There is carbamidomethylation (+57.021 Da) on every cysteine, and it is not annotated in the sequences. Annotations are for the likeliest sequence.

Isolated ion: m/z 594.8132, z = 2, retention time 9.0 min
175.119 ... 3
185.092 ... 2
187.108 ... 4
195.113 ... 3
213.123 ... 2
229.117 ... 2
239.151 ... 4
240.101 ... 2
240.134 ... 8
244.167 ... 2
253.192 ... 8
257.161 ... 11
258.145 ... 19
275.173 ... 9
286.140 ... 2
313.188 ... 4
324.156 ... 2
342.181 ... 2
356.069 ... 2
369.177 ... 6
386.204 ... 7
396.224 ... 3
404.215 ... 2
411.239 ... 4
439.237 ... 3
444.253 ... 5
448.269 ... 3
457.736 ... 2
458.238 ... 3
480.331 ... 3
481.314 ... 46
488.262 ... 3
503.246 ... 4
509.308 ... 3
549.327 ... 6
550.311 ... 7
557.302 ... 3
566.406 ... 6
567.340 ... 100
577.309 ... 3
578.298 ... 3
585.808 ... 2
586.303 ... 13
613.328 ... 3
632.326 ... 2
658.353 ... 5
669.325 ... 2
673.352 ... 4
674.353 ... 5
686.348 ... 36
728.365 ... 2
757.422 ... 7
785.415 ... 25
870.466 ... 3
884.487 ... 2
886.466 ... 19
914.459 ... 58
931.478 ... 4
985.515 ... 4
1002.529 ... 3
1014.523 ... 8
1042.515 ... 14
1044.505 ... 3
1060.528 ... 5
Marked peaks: y2 +QK 275.173, y3 +E 404.215, y5 +EV 632.326, y7²⁺ +RV 444.253, y8 +D 1002.529, b2 +SV 187.108, b4 +DR 458.238, b5 +V 557.302, b6 +E 686.348, b7 +V 785.415, b8 +E 914.459, b8²⁺ 457.736, b9 +Q 1042.515, y2-H2O 257.161, y2-NH3 258.145, y3-H2O 386.204, y7-NH3 870.466, y8-NH3 985.515, b6-NH3 669.325, a6 658.353, a7 757.422, a8 886.466, a9 1014.523, prec-H2O²⁺ 585.808, prec-NH3²⁺ 586.303
Peptide: SVDRVEVEQK
Estimated confidence: 99%
PTMs: none | Elemental formula: C49H85N15O19 | Calculated monoisotopic mass: 1187.6146 Da | Error: -2.3 ppm | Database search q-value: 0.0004 | Neutral mass: 1187.612 Da

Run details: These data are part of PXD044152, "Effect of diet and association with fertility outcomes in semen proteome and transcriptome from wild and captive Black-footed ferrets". Organism: Mustela nigripes. Semen pellets lysed in RIPA buffer with protease/phosphatase inhibitors; S-Trap tryptic digestion; C18 nanoLC (60 min) on Orbitrap Exploris 480, data-dependent top-30 HCD acquisition; label-free quantification with MSFragger/IonQuant. The sample: material: semen (pooled by diet group); method: C18 nanoLC 60 min, Orbitrap Exploris 480, data-dependent acquisition. Digestion was done with trypsin.